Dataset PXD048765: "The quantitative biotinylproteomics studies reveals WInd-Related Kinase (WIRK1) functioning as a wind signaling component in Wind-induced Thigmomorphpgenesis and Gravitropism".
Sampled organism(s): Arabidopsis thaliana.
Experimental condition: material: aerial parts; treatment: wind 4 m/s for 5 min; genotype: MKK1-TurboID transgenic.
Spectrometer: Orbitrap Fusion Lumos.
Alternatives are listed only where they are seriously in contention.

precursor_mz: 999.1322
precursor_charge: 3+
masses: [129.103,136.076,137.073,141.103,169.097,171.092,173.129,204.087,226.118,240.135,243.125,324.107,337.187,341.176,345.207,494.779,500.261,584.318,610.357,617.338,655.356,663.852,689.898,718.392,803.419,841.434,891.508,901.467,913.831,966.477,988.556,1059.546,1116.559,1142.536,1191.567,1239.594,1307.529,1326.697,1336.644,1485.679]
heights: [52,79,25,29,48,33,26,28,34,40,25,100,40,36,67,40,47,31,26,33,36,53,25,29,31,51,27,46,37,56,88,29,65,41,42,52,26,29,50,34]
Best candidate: no reliable match
Neutral mass: 2994.375 Da